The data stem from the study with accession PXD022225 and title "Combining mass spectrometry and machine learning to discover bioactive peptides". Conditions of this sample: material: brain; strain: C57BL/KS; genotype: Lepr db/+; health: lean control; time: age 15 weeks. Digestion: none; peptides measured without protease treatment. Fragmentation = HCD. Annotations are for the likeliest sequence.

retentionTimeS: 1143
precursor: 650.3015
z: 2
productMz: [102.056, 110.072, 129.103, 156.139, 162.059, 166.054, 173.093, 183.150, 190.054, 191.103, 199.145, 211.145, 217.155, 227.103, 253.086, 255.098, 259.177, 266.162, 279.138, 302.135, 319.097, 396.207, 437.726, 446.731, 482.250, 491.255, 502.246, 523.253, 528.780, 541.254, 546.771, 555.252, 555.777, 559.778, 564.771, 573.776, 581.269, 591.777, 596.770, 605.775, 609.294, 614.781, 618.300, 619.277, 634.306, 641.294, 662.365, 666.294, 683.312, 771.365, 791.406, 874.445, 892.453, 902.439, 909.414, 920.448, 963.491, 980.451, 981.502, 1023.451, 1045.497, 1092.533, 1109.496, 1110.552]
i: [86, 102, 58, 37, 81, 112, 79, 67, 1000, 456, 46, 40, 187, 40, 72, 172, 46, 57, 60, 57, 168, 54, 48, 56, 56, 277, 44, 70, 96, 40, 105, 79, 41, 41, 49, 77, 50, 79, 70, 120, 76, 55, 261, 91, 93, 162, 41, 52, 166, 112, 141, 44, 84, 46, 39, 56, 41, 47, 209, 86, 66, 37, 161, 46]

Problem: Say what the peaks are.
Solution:
191.103  y2
634.306  y6
771.365  y7
981.502  y9
491.255  y9 2+
1110.552  y10
555.777  y10 2+
190.054  b1
319.097  b2
666.294  b5
909.414  b7
980.451  b8
1109.496  b9
555.252  b9 2+
605.775  b10 2+
173.093  y2-H2O
302.135  y3-H2O
963.491  y9-H2O
482.250  y9-H2O 2+
1092.533  y10-H2O
546.771  y10-H2O 2+
255.098  b2-CH4SO
1045.497  b9-CH4SO
596.770  b10-H2O 2+
162.059  a1
618.300  precursor-CH4SO 2+
641.294  precursor-H2O 2+
183.150  internal-PL-CO
211.145  internal-PL
227.103  internal-EP
266.162  internal-HK
662.365  internal-PLHKDA
102.056  imm E
110.072  imm H

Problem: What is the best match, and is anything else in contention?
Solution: [+42.0106]-M[+15.9949]EPLHKDAETA (confidence 99%)

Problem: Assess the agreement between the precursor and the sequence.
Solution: Against the calculated m/z of 650.2979, the error is +5.5 ppm.

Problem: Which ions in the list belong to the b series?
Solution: b1, b2, b5, b7, b8, b9 and b10.